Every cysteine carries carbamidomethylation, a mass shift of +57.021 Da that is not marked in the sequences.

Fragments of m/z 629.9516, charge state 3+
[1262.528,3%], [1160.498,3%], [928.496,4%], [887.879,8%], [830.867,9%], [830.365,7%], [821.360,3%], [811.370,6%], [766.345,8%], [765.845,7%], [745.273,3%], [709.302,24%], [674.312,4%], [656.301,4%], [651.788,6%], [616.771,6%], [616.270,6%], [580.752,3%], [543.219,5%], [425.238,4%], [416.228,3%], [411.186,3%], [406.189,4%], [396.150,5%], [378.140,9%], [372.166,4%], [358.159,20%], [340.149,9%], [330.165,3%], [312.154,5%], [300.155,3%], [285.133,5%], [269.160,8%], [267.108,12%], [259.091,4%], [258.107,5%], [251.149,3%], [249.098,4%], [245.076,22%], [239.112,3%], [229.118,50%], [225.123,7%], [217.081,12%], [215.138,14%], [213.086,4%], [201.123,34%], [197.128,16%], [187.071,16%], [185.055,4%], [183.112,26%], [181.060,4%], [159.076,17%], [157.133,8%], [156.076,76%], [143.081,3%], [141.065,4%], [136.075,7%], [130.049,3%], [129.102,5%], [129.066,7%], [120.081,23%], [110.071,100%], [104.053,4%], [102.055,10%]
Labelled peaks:
| m/z | ion |
|---|---|
| 156.08 | y1 |
| 269.16 | y2 |
| 416.23 | y3 |
| 674.31 | y5 |
| 811.37 | y6 |
| 406.19 | y6 2+ |
| 1160.50 | y9 |
| 580.75 | y9 2+ |
| 616.27 | y10 2+ |
| 651.79 | y11 2+ |
| 709.30 | y12 2+ |
| 765.85 | y13 2+ |
| 830.37 | y14 2+ |
| 887.88 | y15 2+ |
| 229.12 | b2 |
| 358.16 | b3 |
| 251.15 | y2-H2O |
| 656.30 | y5-H2O |
| 821.36 | y14-H2O 2+ |
| 340.15 | b3-H2O |
| 201.12 | a2 |
| 330.17 | a3 |
| 143.08 | internal-AA |
| 159.08 | internal-DA-CO |
| 187.07 | internal-DA |
| 217.08 | internal-DE-CO |
| 239.11 | internal-HE-CO |
| 245.08 | internal-DE |
| 249.10 | internal-HE-H2O |
| 258.11 | internal-DAA |
| 259.09 | internal-EE |
| 267.11 | internal-HE |
| 285.13 | internal-FH |
| 300.16 | internal-IDA |
| 372.17 | internal-SFH |
| 378.14 | internal-HEE-H2O |
| 396.15 | internal-HEE |
| 543.22 | internal-FHEE |
| 102.06 | imm E |
| 110.07 | imm H |
| 120.08 | imm F |
| 616.77 | y10 2+ isotope |
| 766.35 | y13 2+ isotope |
| 830.87 | y14 2+ isotope |
Peptide matches:
#1 LDEIDAADSFHEEFLH [almost certain, 99%]
Modified residues: none
Molecular formula: C84H118N20O30
Theoretical neutral mass: 1886.8323 Da
Explained intensity: 81%
Species: Brugia malayi
Residues the ladder does not order: D8-F10

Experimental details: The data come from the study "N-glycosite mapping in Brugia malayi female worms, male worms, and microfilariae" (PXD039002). Source organism: Brugia malayi. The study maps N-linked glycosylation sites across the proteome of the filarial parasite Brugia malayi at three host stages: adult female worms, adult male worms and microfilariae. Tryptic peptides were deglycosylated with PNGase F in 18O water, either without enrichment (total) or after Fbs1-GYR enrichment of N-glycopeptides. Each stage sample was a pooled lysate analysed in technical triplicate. Conditions of this sample: material: microfilariae; time: microfilariae; treatment: PNGase F deglycosylation in 18O water; extract: total tryptic peptides (no enrichment). The protein sample was treated with trypsin for digestion. Fragmentation by HCD; spectra measured on Q Exactive.